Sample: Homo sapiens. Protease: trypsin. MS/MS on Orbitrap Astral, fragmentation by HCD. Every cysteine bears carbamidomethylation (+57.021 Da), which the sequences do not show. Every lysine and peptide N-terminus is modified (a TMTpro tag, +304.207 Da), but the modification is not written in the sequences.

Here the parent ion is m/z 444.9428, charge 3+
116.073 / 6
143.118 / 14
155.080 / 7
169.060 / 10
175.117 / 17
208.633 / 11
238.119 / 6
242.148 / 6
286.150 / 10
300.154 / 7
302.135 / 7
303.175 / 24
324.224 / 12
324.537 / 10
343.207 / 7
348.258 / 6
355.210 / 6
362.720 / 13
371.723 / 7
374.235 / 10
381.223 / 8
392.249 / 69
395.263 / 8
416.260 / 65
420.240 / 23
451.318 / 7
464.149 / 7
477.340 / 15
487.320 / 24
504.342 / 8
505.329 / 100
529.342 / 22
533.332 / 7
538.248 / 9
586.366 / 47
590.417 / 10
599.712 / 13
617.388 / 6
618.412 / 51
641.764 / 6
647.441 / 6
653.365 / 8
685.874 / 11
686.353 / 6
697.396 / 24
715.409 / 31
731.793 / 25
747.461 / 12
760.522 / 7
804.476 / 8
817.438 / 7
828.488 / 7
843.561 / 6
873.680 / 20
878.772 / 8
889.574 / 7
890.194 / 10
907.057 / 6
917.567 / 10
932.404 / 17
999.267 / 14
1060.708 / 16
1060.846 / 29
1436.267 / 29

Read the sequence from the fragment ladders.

At charge 3+, a precursor m/z of 444.9428 gives a neutral mass of 1331.807 Da.

Take water plus a proton (19.018) as the start and read the y series from the C-terminus:
y1 175.117: +156.099 = R
y2 303.175: +128.058 = Q
y3 416.260: +113.085 = L/I
y4 529.342: +113.082 = L/I
y5 586.366: +57.024 = G
y6 715.409: +129.043 = E
y7 828.488: +113.079 = L/I
Delta (MH+ - last y): 504.33 = a gap that may be L/I + S, or T + V, after taking off the terminal +304.21 (this step gives no order)

b series, N-terminal residue first, counted from a proton (1.007):
b1 392.249: +391.242 = S with the terminal +304.21
b2 505.329: +113.080 = L/I
b3 618.412: +113.083 = L/I
b4 747.461: +129.049 = E
b5 804.476: +57.015 = G
b6 917.567: +113.091 = L/I
From the last b ion up to MH+ less water: 397.24 = a gap that this step does not resolve

The peptide in the match is SLLEGLLQR, at 1331.810 Da by calculation. The steps do not tell L from I, so the letters chosen there are not shown by the ladders.

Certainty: 99%
Fragment ions: 505.329 -> b2; 392.249 -> b1; 416.260 -> y3; 618.412 -> b3; 586.366 -> y5; 715.409 -> y6; 303.175 -> y2; 697.396 -> y6-H2O; 487.320 -> b2-H2O; 529.342 -> y4; 175.117 -> y1; 477.340 -> a2; 747.461 -> b4; 208.633 -> y3^2; 286.150 -> y2-NH3; 590.417 -> a3; 917.567 -> b6; 804.476 -> b5; 828.488 -> y7; 300.154 -> internal-LEG; 242.148 -> internal-LQ